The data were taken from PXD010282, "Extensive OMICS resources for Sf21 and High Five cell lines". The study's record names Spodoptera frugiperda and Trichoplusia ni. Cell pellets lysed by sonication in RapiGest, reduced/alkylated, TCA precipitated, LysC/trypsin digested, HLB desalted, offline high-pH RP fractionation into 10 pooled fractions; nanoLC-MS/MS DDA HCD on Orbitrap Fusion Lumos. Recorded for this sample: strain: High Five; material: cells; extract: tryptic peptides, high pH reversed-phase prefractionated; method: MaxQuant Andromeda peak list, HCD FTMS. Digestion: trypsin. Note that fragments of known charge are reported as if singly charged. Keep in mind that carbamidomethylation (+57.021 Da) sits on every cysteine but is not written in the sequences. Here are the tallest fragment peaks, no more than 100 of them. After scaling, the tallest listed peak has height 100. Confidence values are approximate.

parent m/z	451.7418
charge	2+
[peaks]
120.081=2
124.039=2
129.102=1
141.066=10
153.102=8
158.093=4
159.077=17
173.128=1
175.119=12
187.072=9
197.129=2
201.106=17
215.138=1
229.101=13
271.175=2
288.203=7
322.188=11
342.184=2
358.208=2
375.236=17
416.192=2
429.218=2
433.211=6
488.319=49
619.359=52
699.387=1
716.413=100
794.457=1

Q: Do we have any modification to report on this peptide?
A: No, none.

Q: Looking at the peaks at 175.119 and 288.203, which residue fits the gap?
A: The gap is 113.084, which matches leucine or isoleucine (L/I), residue mass 113.084.

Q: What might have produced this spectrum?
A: GEPMISIR, very high, 99%

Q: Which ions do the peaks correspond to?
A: 175.119 is y1 | 288.203 is y2 | 375.236 is y3 | 488.319 is y4 | 619.359 is y5 | 716.413 is y6 | 187.072 is b2 | 158.093 is y1-NH3 | 271.175 is y2-NH3 | 358.208 is y3-NH3 | 699.387 is y6-NH3 | 159.077 is a2 | 201.106 is PM-CO internal | 229.101 is PM internal | 342.184 is PMI internal | 429.218 is PMIS internal

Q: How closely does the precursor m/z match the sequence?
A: Calculated m/z: 451.7418; error: -0.1 ppm.